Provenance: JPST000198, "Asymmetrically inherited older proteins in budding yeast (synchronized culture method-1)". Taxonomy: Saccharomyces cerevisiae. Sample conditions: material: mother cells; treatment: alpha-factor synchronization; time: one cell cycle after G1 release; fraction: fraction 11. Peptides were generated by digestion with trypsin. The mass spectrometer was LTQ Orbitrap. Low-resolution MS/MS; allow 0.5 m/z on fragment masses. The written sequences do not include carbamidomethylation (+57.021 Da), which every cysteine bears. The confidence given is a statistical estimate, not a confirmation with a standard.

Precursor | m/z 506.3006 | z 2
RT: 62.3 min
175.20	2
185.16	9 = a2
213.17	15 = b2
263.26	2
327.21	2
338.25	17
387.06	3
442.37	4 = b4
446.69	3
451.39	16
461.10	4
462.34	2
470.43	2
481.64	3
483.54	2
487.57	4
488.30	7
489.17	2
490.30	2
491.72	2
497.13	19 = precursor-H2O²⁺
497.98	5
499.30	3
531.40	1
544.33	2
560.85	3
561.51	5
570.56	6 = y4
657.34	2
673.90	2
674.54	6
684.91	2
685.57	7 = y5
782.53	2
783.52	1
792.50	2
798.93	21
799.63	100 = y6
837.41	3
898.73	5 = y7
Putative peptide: IVNDLIYR[Label:13C(6)]
Confidence: 98%
Mods: a heavy SILAC label on R8
Chemical formula: C40[13C]6H76N12O13
Explained intensity: 55%
Backbone bonds with an ion: 4 of 7
Observed mass: 1010.587 Da